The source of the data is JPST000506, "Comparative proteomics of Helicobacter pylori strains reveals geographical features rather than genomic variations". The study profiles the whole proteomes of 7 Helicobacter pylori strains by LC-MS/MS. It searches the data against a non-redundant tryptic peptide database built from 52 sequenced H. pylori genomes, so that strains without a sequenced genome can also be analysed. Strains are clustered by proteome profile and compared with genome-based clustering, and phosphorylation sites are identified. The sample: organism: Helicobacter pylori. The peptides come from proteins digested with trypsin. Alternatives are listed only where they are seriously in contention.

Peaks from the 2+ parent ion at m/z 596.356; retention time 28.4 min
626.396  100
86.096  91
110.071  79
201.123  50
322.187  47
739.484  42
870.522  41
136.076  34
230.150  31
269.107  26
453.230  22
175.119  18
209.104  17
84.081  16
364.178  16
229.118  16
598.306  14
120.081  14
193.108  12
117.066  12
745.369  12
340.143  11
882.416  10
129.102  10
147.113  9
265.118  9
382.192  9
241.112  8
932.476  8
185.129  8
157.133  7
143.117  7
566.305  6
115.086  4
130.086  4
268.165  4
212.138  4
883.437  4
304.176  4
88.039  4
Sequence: IAHMIPGLIAR
Certainty: 0.99
Modifications: none; Chemical formula: C54H94N16O12S; Theoretical neutral mass: 1190.6958 Da; Matched intensity: 64%; Backbone bonds with an ion: 5 of 10; Neutral mass: 1190.697 Da
Fragment ions: 86.10 is immonium L/I, 110.07 is immonium H, 157.13 is a2, 175.12 is y1, 185.13 is b2, 209.10 is int AH, 241.11 is int HM-CO, 268.17 is int IPG, 269.11 is int HM, 304.18 is b3-H2O, 322.19 is b3, 340.14 is int AHM, 382.19 is int HMI, 453.23 is b4, 566.31 is b5, 626.40 is y6, 739.48 is y7, 870.52 is y8